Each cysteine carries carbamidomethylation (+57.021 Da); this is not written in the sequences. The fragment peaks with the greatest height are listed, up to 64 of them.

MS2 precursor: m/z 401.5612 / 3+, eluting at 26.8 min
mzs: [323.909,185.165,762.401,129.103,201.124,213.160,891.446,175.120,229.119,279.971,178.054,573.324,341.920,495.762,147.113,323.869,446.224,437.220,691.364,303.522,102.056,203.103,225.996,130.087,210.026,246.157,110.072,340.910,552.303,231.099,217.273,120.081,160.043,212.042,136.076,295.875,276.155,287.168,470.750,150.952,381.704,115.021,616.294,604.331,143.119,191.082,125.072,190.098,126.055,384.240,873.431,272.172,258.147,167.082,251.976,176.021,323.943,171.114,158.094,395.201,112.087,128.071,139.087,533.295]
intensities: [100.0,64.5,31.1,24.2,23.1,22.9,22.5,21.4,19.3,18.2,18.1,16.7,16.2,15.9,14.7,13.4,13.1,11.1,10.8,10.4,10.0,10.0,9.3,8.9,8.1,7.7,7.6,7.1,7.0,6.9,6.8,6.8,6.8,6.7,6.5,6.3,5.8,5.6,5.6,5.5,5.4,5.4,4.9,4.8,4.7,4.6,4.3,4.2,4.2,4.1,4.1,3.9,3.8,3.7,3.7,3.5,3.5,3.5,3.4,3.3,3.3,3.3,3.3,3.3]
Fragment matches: y1 +K 147.113 | y2 +E 276.155 | y3^2 +E 203.103 | y4 +K 533.295 | y5 +A 604.331 | y6 +S 691.364 | y7 +A 762.401 | y7^2 381.704 | y8 +E 891.446 | y8^2 446.224 | y9^2 +V 495.762 | y10^2 +L 552.303 | b2 +VL 213.160 | y1-18 129.103 | y1-17 130.087 | y2-18 258.147 | y8-18 873.431 | y8-18^2 437.220 | a2 185.165 | imm E 102.056
Plausible peptides:
#1 VLVEASAKEEK [confident]
Theoretical neutral mass: 1201.6554 Da
Mass error: +5.3 ppm
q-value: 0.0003
Neutral mass: 1201.662 Da

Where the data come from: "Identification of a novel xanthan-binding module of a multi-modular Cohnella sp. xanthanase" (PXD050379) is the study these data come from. The biological source of the sample is Cohnella sp. Experimental condition: strain: 56 VKM B-36720; genome: JAZDQE000000000; material: culture supernatant (secretome); extract: in-gel tryptic digest. The peptides come from proteins digested with trypsin. The spectra come from Q Exactive HF, and fragmentation was by HCD.